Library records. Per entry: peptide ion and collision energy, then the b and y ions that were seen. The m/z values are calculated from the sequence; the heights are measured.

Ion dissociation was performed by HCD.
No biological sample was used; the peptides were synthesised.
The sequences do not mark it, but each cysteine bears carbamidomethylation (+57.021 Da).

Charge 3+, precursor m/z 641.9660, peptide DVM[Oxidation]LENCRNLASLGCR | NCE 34
add_peak(175.119, 19)(y1) add_peak(215.103, 25)(b2) add_peak(335.150, 2)(y2) add_peak(362.138, 37)(b3)
add_peak(392.171, 18)(y3) add_peak(475.222, 3)(b4) add_peak(505.255, 9)(y4) add_peak(523.780, 6)(y9 2+)
add_peak(592.287, 42)(y5) add_peak(603.795, 14)(y10 2+) add_peak(660.817, 46)(y11 2+) add_peak(663.324, 31)(y6)
add_peak(725.338, 73)(y12 2+) add_peak(776.408, 8)(y7) add_peak(781.880, 100)(y13 2+) add_peak(855.398, 31)(y14 2+)
add_peak(890.451, 9)(y8) add_peak(1148.482, 3)(b9)

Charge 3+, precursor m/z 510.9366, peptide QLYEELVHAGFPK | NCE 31
add_peak(147.113, 12)(y1) add_peak(242.150, 11)(b2) add_peak(244.166, 64)(y2) add_peak(328.679, 65)(y6 2+)
add_peak(378.214, 22)(y7 2+) add_peak(391.234, 6)(y3) add_peak(405.213, 2)(b3) add_peak(434.756, 36)(y8 2+)
add_peak(448.255, 23)(y4) add_peak(499.277, 63)(y9 2+) add_peak(519.293, 62)(y5) add_peak(563.798, 75)(y10 2+)
add_peak(645.330, 100)(y11 2+) add_peak(656.352, 86)(y6) add_peak(692.848, 3)(b12 2+) add_peak(701.872, 8)(y12 2+)
add_peak(755.420, 43)(y7) add_peak(868.504, 23)(y8) add_peak(997.547, 25)(y9) add_peak(1126.589, 12)(y10)

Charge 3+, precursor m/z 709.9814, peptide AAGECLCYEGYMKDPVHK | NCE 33
add_peak(143.081, 51)(b2) add_peak(147.113, 22)(y1) add_peak(200.103, 31)(b3) add_peak(284.172, 59)(y2)
add_peak(329.146, 14)(b4) add_peak(362.211, 4)(y6 2+) add_peak(480.293, 100)(y4) add_peak(537.774, 10)(y9 2+)
add_peak(595.320, 21)(y5) add_peak(602.295, 4)(y10 2+) add_peak(683.827, 13)(y11 2+) add_peak(723.415, 15)(y6)
add_peak(763.842, 47)(y12 2+) add_peak(820.384, 26)(y13 2+) add_peak(854.455, 23)(y7) add_peak(900.399, 36)(y14 2+)
add_peak(993.431, 25)(y16 2+) add_peak(1074.540, 31)(y9) add_peak(1203.583, 18)(y10) add_peak(1366.646, 11)(y11)
add_peak(1526.677, 8)(y12)

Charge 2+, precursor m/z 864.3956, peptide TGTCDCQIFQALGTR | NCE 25
add_peak(159.076, 3)(b2) add_peak(175.119, 8)(y1) add_peak(260.124, 5)(b3) add_peak(276.167, 7)(y2)
add_peak(333.188, 63)(y3) add_peak(420.155, 7)(b4) add_peak(446.272, 30)(y4) add_peak(517.309, 43)(y5)
add_peak(535.182, 17)(b5) add_peak(597.308, 1)(y10 2+) add_peak(645.368, 40)(y6) add_peak(695.212, 4)(b6)
add_peak(734.837, 18)(y12 2+) add_peak(785.361, 15)(y13 2+) add_peak(792.436, 100)(y7) add_peak(813.872, 4)(y14 2+)
add_peak(823.271, 12)(b7) add_peak(905.520, 41)(y8) add_peak(936.355, 23)(b8) add_peak(1033.579, 23)(y9)
add_peak(1083.423, 9)(b9) add_peak(1193.609, 28)(y10) add_peak(1211.482, 8)(b10) add_peak(1282.519, 10)(b11)
add_peak(1308.636, 29)(y11) add_peak(1395.603, 9)(b12) add_peak(1452.625, 2)(b13) add_peak(1468.667, 8)(y12)
add_peak(1553.672, 1)(b14)

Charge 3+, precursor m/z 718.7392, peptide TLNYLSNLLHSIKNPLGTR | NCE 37
add_peak(175.119, 41)(y1) add_peak(215.139, 60)(b2) add_peak(329.182, 25)(b3) add_peak(329.188, 25)(y6 2+)
add_peak(333.188, 19)(y3) add_peak(492.245, 13)(b4) add_peak(543.325, 46)(y5) add_peak(561.823, 30)(y10 2+)
add_peak(618.365, 19)(y11 2+) add_peak(657.368, 42)(y6) add_peak(674.907, 11)(y12 2+) add_peak(731.928, 9)(y13 2+)
add_peak(775.444, 62)(y14 2+) add_peak(785.463, 44)(y7) add_peak(831.986, 56)(y15 2+) add_peak(898.547, 29)(y8)
add_peak(913.518, 19)(y16 2+) add_peak(970.539, 54)(y17 2+) add_peak(985.579, 88)(y9) add_peak(1122.638, 100)(y10)
add_peak(1235.722, 46)(y11)

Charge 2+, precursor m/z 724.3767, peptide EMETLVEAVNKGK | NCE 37
add_peak(147.113, 9)(y1) add_peak(204.134, 30)(y2) add_peak(261.090, 53)(b2) add_peak(332.229, 38)(y3)
add_peak(390.133, 22)(b3) add_peak(422.748, 2)(y8 2+) add_peak(446.272, 66)(y4) add_peak(491.181, 10)(b4)
add_peak(529.814, 3)(y10 2+) add_peak(545.341, 33)(y5) add_peak(604.265, 7)(b5) add_peak(616.378, 62)(y6)
add_peak(745.420, 95)(y7) add_peak(844.489, 100)(y8) add_peak(957.573, 32)(y9) add_peak(1058.620, 29)(y10)
add_peak(1187.663, 18)(y11)

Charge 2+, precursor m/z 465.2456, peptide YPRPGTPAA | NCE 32
add_peak(161.092, 8)(y2) add_peak(258.145, 45)(y3) add_peak(261.123, 2)(b2) add_peak(336.677, 11)(b6 2+)
add_peak(383.714, 3)(y8 2+) add_peak(385.203, 9)(b7 2+) add_peak(513.267, 4)(y6) add_peak(514.277, 5)(b4)
add_peak(571.299, 5)(b5) add_peak(669.368, 8)(y7) add_peak(672.346, 100)(b6) add_peak(766.421, 24)(y8)
add_peak(840.436, 11)(b8)

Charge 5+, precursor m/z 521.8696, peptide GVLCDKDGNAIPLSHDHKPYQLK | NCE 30
add_peak(147.113, 2)(y1) add_peak(157.097, 10)(b2) add_peak(260.197, 3)(y2) add_peak(270.181, 3)(b3)
add_peak(324.689, 2)(y5 2+) add_peak(388.255, 1)(y3) add_peak(388.737, 1)(y6 2+) add_peak(418.219, 1)(y10 3+)
add_peak(457.266, 6)(y7 2+) add_peak(488.265, 24)(y12 3+) add_peak(514.780, 1)(y8 2+) add_peak(515.735, 2)(b10 2+)
add_peak(525.960, 1)(y13 3+) add_peak(583.309, 3)(y9 2+) add_peak(626.825, 12)(y10 2+) add_peak(648.372, 12)(y5)
add_peak(683.367, 5)(y11 2+) add_peak(687.701, 1)(y18 3+) add_peak(726.043, 1)(y19 3+) add_peak(731.894, 100)(y12 2+)
add_peak(776.466, 2)(y6) add_peak(779.387, 3)(y20 3+) add_peak(788.436, 1)(y13 2+) add_peak(823.954, 1)(y14 2+)
add_peak(845.382, 1)(b8) add_peak(913.525, 4)(y7) add_peak(959.425, 1)(b9) add_peak(1028.552, 1)(y8)
add_peak(1030.462, 1)(b10) add_peak(1165.611, 1)(y9) add_peak(1252.643, 1)(y10)

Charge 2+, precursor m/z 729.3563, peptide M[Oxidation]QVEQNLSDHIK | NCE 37
add_peak(147.113, 13)(y1) add_peak(260.197, 19)(y2) add_peak(276.101, 100)(b2) add_peak(375.170, 70)(b3)
add_peak(397.256, 64)(y3) add_peak(504.212, 10)(b4) add_peak(512.283, 18)(y4) add_peak(542.275, 1)(y9 2+)
add_peak(599.315, 42)(y5) add_peak(632.271, 3)(b5) add_peak(712.399, 19)(y6) add_peak(826.442, 31)(y7)
add_peak(859.398, 1)(b7) add_peak(954.500, 16)(y8) add_peak(1061.457, 2)(b9) add_peak(1083.543, 50)(y9)
add_peak(1182.611, 33)(y10) add_peak(1310.670, 2)(y11)